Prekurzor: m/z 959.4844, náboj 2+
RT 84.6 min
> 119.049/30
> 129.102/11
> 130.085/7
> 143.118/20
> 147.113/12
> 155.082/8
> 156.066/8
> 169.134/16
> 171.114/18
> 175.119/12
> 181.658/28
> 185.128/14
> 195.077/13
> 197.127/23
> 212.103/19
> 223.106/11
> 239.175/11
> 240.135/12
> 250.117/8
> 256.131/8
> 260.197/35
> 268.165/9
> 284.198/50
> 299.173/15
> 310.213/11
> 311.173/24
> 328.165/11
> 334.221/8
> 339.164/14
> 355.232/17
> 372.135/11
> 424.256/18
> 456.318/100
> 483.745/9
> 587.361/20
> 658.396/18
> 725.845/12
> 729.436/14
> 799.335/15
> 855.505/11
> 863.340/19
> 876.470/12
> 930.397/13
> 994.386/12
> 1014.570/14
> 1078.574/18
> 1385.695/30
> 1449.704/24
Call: GIIANPNC[Carbamidomethyl]TTM[Oxidation]AAMPVLK
Assignment confidence: 99%
Could also be: none found
Modified residues: carbamidomethylation on C8 and oxidation on M11
Elemental formula: C81H140N22O25S3
Theoretical neutral mass: 1916.9522 Da
Precursor mass error: +1.1 ppm
Explained intensity: 62%
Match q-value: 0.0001
Protein: Aspartate-semialdehyde dehydrogenase (asd, P9WNX5)
Residues: 123-140
Precursor neutral mass: 1916.954 Da
Order not fixed by the main ion series: G1-I2, P6-C8, P15-V16
Peak annotations:
129.102,y1-H2O
130.085,y1-NH3
143.118,a2
147.113,y1
169.134,internal PV-CO
171.114,b2
185.128,internal IA
197.127,internal PV
212.103,internal NP
260.197,y2
284.198,b3
299.173,internal IAN
310.213,internal PVL
355.232,b4
372.135,internal PNC[Carbamidomethyl]
456.318,y4
587.361,y5
658.396,y6
729.436,y7
876.470,y8
1014.570,y10-CH4SO
1078.574,y10
1385.695,y13-CH4SO
1449.704,y13

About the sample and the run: Sample species: Mycobacterium tuberculosis H37Rv. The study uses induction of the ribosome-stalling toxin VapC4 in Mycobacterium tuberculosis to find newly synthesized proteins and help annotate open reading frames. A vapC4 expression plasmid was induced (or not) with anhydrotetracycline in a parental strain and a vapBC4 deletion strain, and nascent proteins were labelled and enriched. The sample was digested using trypsin. The mass spectrometer used for acquisition was Orbitrap Eclipse.